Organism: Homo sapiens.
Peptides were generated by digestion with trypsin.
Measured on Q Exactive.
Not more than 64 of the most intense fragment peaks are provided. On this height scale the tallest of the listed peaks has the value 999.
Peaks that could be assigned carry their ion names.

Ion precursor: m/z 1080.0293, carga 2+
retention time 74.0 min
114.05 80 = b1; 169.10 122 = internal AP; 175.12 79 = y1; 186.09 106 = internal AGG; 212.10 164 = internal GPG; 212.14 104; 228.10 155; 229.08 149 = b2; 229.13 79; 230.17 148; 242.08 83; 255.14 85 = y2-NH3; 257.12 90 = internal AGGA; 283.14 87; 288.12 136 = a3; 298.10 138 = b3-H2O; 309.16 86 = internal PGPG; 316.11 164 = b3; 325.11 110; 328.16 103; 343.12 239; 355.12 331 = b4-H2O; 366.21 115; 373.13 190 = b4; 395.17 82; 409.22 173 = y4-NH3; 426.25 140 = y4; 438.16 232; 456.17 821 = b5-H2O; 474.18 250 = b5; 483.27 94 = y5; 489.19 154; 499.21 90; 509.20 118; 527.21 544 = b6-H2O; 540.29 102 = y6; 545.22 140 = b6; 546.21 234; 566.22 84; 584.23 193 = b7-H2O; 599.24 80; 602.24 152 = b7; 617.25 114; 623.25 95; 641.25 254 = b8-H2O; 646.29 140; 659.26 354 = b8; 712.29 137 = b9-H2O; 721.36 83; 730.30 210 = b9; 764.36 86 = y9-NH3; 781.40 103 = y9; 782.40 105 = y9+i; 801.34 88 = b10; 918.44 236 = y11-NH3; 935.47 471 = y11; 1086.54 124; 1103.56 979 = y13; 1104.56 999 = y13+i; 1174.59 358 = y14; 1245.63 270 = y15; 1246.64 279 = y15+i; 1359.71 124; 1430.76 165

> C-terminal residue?
It is arginine (R).

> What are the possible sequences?
1. [Acetyl]-ADSGTAGGAALAAPAPGPGSGGPGPR 99%

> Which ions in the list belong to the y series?
y1, y4, y5, y6, y9, y11, y13, y14 and y15.

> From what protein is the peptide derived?
Protein phosphatase 1 regulatory subunit 14B (PPP1R14B, Q96C90), residues 2 to 27.

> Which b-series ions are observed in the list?
b1, b2, b3, b4, b5, b6, b7, b8, b9 and b10.